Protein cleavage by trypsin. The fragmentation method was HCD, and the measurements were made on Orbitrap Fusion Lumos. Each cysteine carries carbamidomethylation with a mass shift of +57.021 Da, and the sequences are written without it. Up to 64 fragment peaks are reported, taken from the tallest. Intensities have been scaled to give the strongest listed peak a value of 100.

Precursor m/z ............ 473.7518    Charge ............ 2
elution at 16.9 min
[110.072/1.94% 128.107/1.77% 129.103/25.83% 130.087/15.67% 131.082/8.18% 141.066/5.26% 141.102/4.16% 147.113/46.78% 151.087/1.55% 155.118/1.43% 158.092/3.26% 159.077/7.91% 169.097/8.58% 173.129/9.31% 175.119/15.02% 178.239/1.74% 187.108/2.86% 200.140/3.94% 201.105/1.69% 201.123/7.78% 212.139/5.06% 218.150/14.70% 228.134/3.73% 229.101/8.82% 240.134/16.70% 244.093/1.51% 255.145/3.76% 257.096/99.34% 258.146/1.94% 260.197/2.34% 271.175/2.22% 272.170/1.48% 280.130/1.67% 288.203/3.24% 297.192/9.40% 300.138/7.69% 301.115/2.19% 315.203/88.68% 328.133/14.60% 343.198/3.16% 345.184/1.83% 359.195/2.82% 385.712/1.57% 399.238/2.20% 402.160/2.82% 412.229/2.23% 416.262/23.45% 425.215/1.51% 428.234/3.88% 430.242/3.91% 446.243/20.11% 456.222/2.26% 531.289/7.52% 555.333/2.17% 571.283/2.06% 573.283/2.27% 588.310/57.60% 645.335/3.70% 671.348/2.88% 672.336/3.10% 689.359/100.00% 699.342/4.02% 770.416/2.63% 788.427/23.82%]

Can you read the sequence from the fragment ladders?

Precursor: m/z 473.7518; charge: 2+; neutral mass: 945.489 Da.

Start at 19.018 (water plus a proton) and follow the y series from the C-terminus:
y1 175.119: +156.101 = R
y2 288.203: +113.084 = L/I
y3 416.262: +128.059 = Q
y4 531.289: +115.027 = D
y5 588.310: +57.021 = G
y6 689.359: +101.049 = T
y7 788.427: +99.068 = V
Remainder from the last y ion to MH+: 158.07 = a gap that could be A + S, or G + T

With a proton (1.007) as the starting point, the b ladder from the N-terminus reads:
b2 159.077: +158.070 = a gap that could be A + S, or G + T
b3 258.146: +99.069 = V
b4 359.195: +101.049 = T

Sequence with mass gaps: [158.070]VTGDQLR. Mass does not tell L from I, so L stands for either.

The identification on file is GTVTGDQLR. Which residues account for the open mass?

GT accounts for the 158.070 gap (calc. 158.069).
Its calculated mass is 945.488 Da, and the precursor gives 945.489.

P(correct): 0.99
Annotated peaks:
ion	m/z
y6	689.359
y5	588.310
y7	788.427
y3	416.262
b3-H2O	240.134
y1	175.119
a2	131.082
b2	159.077
y4	531.289
b2-H2O	141.066
y1-NH3	158.092
y2	288.203
y6-NH3	672.336
y6-H2O	671.348
b4	359.195
internal TGDQ	402.160
y7-H2O	770.416
y2-NH3	271.175
y3-NH3	399.238
internal GDQ	301.115
y5-NH3	571.283
b3	258.146
y6(2+)	345.184
y7-H2O(2+)	385.712